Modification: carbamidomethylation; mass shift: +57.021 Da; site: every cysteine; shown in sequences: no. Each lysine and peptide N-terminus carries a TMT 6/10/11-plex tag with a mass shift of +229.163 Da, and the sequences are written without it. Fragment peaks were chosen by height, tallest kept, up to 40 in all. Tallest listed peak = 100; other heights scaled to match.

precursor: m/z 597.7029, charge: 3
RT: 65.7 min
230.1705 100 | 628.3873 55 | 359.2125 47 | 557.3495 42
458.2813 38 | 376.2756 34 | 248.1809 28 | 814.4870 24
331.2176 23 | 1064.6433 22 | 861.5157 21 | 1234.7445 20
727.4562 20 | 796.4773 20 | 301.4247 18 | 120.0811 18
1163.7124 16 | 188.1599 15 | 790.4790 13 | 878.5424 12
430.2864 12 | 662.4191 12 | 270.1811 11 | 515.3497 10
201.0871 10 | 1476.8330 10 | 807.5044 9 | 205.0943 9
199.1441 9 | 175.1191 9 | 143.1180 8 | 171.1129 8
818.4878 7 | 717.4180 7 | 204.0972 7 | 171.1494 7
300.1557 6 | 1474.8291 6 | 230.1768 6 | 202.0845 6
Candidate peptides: {"EVVAVSVAGAFRK": 0.99}
PTMs: only the fixed ones | Mass error: +2.7 ppm | Backbone bonds with an ion: 9 of 12 | Taxon: Mus musculus | Measured neutral mass: 1790.087 Da | Order not shown by the fragments: G9-R12
Peak identities: 230.1705 is whole tag, 628.3873 is b4+, 359.2125 is b1+, 557.3495 is b3+, 458.2813 is b2+, 376.2756 is y1+, 814.4870 is b6+, 331.2176 is a1+, 1064.6433 is y8+, 861.5157 is y6-NH3+, 1234.7445 is y10+, 727.4562 is b5+, 796.4773 is b6-H2O+, 120.0811 is immonium F, 1163.7124 is y9+, 790.4790 is y5-NH3+, 878.5424 is y6+, 430.2864 is a2+, 662.4191 is y3-NH3+, 270.1811 is internal VVA, 515.3497 is y2-NH3+, 807.5044 is y5+, 199.1441 is internal VV, 143.1180 is internal VA-CO, 171.1129 is internal VA, 171.1494 is internal VV-CO

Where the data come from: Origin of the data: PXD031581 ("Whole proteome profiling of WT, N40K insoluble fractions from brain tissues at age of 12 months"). Sample from Mus musculus. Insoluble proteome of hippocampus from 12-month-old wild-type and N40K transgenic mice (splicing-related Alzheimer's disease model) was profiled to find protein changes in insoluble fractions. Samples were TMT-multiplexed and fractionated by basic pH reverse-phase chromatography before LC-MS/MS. The sample: run type: fraction series; material: hippocampus; time: 12 months of age; extract: RIPA-insoluble fraction (8 M urea, 2% SDS); tmt mix: wild type and N40K transgenic; fraction: 32. The proteins underwent trypsin digestion. The instrument was Q Exactive HF, and the fragmentation method was HCD.